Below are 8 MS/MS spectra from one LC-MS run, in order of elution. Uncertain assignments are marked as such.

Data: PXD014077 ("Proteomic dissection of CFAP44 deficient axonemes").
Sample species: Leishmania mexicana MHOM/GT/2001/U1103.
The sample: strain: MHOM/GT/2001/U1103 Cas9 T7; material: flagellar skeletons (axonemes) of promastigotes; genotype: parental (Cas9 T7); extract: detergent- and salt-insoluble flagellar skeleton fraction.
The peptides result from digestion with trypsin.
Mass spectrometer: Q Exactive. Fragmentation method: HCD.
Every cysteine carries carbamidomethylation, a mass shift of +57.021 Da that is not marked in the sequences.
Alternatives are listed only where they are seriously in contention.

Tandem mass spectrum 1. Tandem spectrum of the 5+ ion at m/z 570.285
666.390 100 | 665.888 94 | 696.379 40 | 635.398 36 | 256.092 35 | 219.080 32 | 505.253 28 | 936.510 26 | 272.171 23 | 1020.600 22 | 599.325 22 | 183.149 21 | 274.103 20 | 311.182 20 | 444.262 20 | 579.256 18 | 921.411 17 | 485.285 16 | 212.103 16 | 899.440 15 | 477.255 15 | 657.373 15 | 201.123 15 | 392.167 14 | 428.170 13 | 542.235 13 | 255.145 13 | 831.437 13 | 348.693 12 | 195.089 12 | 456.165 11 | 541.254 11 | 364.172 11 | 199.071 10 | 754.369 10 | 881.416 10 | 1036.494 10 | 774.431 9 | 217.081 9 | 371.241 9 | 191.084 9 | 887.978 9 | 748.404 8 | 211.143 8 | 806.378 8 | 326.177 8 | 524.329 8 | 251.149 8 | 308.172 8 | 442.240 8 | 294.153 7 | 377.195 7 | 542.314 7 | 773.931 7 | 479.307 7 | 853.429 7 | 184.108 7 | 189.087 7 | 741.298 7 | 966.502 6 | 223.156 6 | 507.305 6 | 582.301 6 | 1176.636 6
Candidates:
- GTDMGGM[Oxidation]GHLPLDTDPGRPVKPNNVPR isolated at M+3 0.65
- GTDM[Oxidation]GGMGHLPLDTDPGRPVKPNNVPR isolated at M+3 0.20
Source protein: Uncharacterized protein (LMXM_14_1020, E9APU7) | Observed mass: 2846.389 Da (M+3 peak)
Identified fragments for the leading candidate: 255.145: y2-NH3 | 256.092: b3-H2O | 272.171: y2 | 274.103: b3 | 308.172: int(GHL) | 311.182: int(PGR) | 348.693: y6^2+ | 371.241: y3 | 444.262: y12^3+ | 485.285: y4 | 507.305: int(PGRPV) | 582.301: y5-NH3 | 599.325: y5 | 635.398: int(PGRPVK) | 657.373: y12-NH3^2+ | 665.888: y12^2+ | 666.390: y12^2+ isotope | 696.379: y6 | 773.931: y14^2+ | 774.431: y14^2+ isotope | 831.437: y15^2+ | 887.978: y16^2+ | 936.510: y17^2+ | 1020.600: y9

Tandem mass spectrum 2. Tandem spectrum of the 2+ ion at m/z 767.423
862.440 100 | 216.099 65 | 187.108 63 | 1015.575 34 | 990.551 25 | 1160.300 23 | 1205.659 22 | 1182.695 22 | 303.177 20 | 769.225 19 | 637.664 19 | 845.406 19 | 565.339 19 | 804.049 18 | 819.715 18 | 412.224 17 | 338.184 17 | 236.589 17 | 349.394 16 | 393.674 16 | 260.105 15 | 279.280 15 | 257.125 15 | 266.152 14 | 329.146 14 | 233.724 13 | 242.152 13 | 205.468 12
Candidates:
- TNITIKPLNAEYR isolated at M+1 0.75
Observed mass: 1532.831 Da (M+1 peak)
Identified fragments: 216.099: b2 | 338.184: y2 | 412.224: b4-H2O | 845.406: y7-NH3 | 862.440: y7 | 990.551: y8

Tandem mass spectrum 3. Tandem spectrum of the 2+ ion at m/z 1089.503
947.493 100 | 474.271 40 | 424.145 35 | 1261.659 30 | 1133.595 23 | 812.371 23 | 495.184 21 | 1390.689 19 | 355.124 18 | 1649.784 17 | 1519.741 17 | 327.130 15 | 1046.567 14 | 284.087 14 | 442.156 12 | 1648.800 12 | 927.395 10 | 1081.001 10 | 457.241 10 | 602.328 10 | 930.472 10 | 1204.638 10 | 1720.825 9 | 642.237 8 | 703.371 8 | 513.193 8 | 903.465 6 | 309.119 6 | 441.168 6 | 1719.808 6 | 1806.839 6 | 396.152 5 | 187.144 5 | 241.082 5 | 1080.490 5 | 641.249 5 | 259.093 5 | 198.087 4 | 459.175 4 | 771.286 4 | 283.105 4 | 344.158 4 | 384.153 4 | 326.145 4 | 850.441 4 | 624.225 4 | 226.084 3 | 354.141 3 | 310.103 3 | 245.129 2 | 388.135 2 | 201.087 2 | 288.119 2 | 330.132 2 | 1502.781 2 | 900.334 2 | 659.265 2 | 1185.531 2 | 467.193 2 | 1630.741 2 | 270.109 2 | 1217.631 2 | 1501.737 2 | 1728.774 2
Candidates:
- QN[Deamidated]GASAEEEGASVPFTQPTTR 0.99
Elemental formula: C90H140N26O37 | Bond coverage: 14 of 20 | Source protein: Uncharacterized protein (LMXM_08_0960, E9AMH0) | Observed mass: 2176.991 Da
Identified fragments: 201.087: int(AE) | 226.084: b2-H2O | 241.082: int(EE-H2O) | 245.129: int(PF) | 259.093: int(EE) | 270.109: int(SAE-H2O) | 283.105: b3-H2O | 284.087: b3-NH3 | 288.119: int(SAE) | 330.132: int(AEE) | 354.141: b4-H2O | 355.124: b4-NH3 | 388.135: int(EEE) | 441.168: b5-H2O | 442.156: b5-NH3 | 457.241: y4-NH3 | 459.175: b5 | 474.271: y4 | 513.193: b6-NH3 | 602.328: y5 | 641.249: b7-H2O | 642.237: b7-NH3 | 659.265: b7 | 703.371: y6 | 771.286: b8-NH3 | 850.441: y7 | 900.334: b9-NH3 | 930.472: y8-NH3 | 947.493: y8 | 1046.567: y9 | 1080.490: prec-H2O^2+ | 1081.001: prec-NH3^2+ | 1133.595: y10 | 1204.638: y11 | 1261.659: y12 | 1390.689: y13 | 1501.737: y14-H2O | 1519.741: y14 | 1630.741: y15-H2O | 1648.800: y15 | 1719.808: y16 | 1720.825: y16 isotope | 1806.839: y17

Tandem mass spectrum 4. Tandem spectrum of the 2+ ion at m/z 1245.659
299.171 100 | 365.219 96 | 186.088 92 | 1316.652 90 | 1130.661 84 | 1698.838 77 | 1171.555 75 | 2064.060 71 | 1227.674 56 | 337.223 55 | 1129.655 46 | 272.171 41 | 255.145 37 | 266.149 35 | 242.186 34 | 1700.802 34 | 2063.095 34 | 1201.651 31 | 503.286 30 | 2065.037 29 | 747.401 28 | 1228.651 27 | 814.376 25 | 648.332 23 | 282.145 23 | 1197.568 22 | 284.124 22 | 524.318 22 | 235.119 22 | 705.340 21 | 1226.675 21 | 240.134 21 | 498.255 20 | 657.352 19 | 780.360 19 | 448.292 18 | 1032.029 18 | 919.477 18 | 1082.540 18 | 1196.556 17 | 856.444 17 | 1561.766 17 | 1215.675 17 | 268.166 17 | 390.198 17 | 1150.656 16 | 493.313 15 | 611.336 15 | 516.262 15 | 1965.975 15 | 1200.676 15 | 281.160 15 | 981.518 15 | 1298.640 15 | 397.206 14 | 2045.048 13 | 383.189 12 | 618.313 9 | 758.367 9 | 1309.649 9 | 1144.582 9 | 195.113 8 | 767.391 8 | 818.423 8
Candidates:
- NALKPPAVPGEVPHYTLSDLGEGK isolated at M+1 0.99
Elemental formula: C112H177N29O35 | Bond coverage: 13 of 23 | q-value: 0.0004 | Source protein: EF-hand domain-containing protein (LMXM_08_1120, E9AMI2) | Observed mass: 2489.303 Da (M+1 peak)
Identified fragments: 186.088: b2 | 266.149: int(PPA) | 268.166: int(PAV) | 281.160: b3-H2O | 282.145: b3-NH3 | 284.124: int(PGE) | 299.171: b3 | 365.219: int(PPAV) | 390.198: y4 | 503.286: y5 | 524.318: b5 | 618.313: y6 | 705.340: y7 | 818.423: y8 | 919.477: y9 | 1032.029: y20^2+ | 1082.540: y10 | 1298.640: y12-H2O | 1316.652: y12 | 1698.838: y16 | 1965.975: y19 | 2045.048: y20-H2O

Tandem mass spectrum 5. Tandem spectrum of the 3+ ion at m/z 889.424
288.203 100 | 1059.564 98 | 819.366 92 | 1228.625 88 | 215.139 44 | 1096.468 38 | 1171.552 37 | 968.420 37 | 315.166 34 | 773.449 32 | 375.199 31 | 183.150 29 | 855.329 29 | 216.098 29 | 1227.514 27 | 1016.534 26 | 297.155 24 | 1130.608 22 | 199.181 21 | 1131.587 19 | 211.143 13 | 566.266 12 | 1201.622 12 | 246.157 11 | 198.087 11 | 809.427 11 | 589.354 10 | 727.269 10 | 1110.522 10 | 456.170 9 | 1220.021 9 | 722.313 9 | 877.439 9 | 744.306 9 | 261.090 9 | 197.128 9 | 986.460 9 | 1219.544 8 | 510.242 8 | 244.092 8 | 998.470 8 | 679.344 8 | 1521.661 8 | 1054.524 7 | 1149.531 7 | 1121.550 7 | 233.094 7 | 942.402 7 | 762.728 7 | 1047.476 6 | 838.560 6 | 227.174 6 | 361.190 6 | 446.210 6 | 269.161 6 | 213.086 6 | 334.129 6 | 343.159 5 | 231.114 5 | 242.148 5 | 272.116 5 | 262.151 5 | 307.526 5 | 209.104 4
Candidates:
- ILPLCDRYVNEAGDEVPMTDEAR isolated at M+3 0.85
Elemental formula: C112H179N31O40S2 | Bond coverage: 8 of 22 | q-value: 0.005 | Observed mass: 2665.250 Da (M+3 peak)
Identified fragments: 199.181: a2 | 227.174: b2 | 246.157: y2 | 375.199: y3 | 722.313: y6 | 819.366: y7 | 1047.476: y9 | 1130.608: b9 | 1219.544: y11
Probable second peptide in the scan: MEEEAHQLQMPIPDQDKLEDLR (3+), giving 261.090: b2 | 288.203: y2 | 727.269: b6 | 773.449: y6 | 855.329: b7 | 968.420: b8 | 1016.534: y8 | 1096.468: b9 | 1227.514: b10 | 1228.625: y10

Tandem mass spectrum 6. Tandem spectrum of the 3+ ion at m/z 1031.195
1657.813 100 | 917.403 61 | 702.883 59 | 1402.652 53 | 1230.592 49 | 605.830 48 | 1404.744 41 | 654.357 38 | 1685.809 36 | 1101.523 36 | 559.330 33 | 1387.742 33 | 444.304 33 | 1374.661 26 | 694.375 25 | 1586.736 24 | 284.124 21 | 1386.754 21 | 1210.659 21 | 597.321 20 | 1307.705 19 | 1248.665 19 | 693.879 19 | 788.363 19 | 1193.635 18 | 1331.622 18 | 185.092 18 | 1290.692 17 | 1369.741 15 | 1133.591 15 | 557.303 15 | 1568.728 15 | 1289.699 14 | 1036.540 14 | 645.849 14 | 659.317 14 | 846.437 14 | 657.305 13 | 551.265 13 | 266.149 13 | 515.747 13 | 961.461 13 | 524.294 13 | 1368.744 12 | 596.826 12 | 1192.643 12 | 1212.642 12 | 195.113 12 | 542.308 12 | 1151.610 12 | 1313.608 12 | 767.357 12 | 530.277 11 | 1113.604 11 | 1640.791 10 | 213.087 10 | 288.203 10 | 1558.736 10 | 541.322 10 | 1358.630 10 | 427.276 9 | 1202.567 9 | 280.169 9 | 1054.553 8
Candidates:
- RIMEEEELAETAPSVPPPPQTIDDLRR isolated at M+2 0.98
Elemental formula: C132H217N37O46S | Bond coverage: 15 of 26 | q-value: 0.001 | Source protein: C2 domain-containing protein (LMXM_14_1440, E9APZ2) | Observed mass: 3090.563 Da (M+2 peak)
Identified fragments: 185.092: int(PS) | 195.113: int(PP) | 280.169: y4^2+ | 427.276: y3-NH3 | 444.304: y3 | 515.747: b8^2+ | 530.277: b4 | 541.322: y4-H2O | 542.308: y4-NH3 | 551.265: b9^2+ | 557.303: y9^2+ | 559.330: y4 | 596.826: y10-H2O^2+ | 597.321: y10-NH3^2+ | 605.830: y10^2+ | 645.849: y11-NH3^2+ | 654.357: y11^2+ | 657.305: b11-H2O^2+ | 659.317: b5 | 693.879: y12-H2O^2+ | 694.375: y12-NH3^2+ | 702.883: y12^2+ | 788.363: b6 | 917.403: b7 | 1101.523: b9 | 1113.604: y9 | 1151.610: y21^2+ | 1192.643: y10-H2O | 1193.635: y10-NH3 | 1210.659: y10 | 1289.699: y11-H2O | 1290.692: y11-H2O isotope | 1307.705: y11 | 1313.608: b11-H2O | 1331.622: b11 | 1374.661: a12 | 1386.754: y12-H2O | 1387.742: y12-NH3 | 1402.652: b12 | 1558.736: a14 | 1568.728: b14-H2O | 1586.736: b14 | 1657.813: a15 | 1685.809: b15

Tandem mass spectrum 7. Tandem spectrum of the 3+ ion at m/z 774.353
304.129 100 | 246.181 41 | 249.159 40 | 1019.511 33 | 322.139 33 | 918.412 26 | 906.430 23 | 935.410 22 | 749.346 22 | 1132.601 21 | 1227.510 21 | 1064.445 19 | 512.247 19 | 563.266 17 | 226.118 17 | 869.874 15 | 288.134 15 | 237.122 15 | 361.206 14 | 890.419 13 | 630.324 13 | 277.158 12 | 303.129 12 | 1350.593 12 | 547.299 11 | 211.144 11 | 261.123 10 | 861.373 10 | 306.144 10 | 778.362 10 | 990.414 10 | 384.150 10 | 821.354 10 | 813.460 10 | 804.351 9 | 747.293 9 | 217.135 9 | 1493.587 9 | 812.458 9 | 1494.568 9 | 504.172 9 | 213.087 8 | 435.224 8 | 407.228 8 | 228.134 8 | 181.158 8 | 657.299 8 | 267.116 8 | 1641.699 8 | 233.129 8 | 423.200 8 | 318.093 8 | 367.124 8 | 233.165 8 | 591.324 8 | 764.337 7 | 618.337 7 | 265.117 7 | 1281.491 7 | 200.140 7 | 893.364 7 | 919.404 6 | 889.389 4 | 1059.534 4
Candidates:
- GTYIFPNGN[Deamidated]KYEGEWSDDVK isolated at M+1 0.45
- GTYIFPN[Deamidated]GNKYEGEWSDDVK isolated at M+1 0.45
Source protein: MORN repeat-containing protein 1 (LMXM_29_3310, E9B1A6) | Observed mass: 2320.037 Da (M+1 peak)
Identified fragments for the leading candidate: 246.181: y2 | 304.129: b3-H2O | 318.093: int(SDD) | 322.139: b3 | 361.206: y3 | 384.150: int(PNGN[Deamidated]) | 407.228: a4 | 435.224: b4 | 504.172: int(WSDD) | 512.247: int(PNGN[Deamidated]K) | 563.266: y5 | 749.346: y6 | 764.337: y13^2+ | 821.354: y14^2+ | 869.874: y15^2+ | 935.410: y8 | 1064.445: y9 | 1227.510: y10 | 1641.699: y14

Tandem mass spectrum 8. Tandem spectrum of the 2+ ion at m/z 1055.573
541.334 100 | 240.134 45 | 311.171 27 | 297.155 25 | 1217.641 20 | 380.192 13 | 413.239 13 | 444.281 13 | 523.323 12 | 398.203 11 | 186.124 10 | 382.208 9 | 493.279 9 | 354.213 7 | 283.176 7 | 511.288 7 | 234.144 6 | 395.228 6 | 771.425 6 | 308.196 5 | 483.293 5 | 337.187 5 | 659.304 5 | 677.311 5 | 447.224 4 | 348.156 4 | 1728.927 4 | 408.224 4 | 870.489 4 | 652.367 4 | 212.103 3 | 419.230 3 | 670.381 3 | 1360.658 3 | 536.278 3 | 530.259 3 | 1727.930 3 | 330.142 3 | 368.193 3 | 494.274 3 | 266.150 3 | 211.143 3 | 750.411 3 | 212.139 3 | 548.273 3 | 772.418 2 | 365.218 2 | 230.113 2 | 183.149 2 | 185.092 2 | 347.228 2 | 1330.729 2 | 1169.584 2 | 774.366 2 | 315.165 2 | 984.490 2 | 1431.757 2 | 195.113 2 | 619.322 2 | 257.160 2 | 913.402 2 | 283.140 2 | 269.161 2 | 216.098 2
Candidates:
- AAPAAPAQTLPSYVTEPPLSK isolated at M+1 0.98
Elemental formula: C96H153N23O30 | Bond coverage: 12 of 20 | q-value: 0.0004 | Source protein: CCR4-NOT transcription complex subunit 1 (LMXM_21_0800, E9AV48) | Observed mass: 2109.131 Da (M+1 peak)
Identified fragments: 183.149: int(LP-CO) | 185.092: int(PS) | 195.113: int(PP) | 211.143: int(LP) | 212.103: int(QT-H2O) | 212.139: a3 | 230.113: int(QT) | 234.144: y2 | 240.134: b3 | 283.176: a4 | 297.155: int(PAQ) | 308.196: int(PPL) | 311.171: b4 | 330.142: int(PSY-H2O) | 337.187: int(PAAP) | 347.228: y3 | 348.156: int(PSY) | 354.213: a5 | 368.193: int(APAQ) | 382.208: b5 | 395.228: int(PPLS) | 398.203: int(PAQT) | 408.224: int(PAAPA) | 444.281: y4 | 447.224: int(PSYV) | 511.288: int(PAQTL) | 523.323: y5-H2O | 536.278: int(PAAPAQ) | 541.334: y5 | 548.273: int(PSYVT) | 652.367: y6-H2O | 670.381: y6 | 677.311: int(PSYVTE) | 771.425: y7 | 870.489: y8 | 1217.641: y11 | 1330.729: y12 | 1727.930: y16 | 1728.927: y16 isotope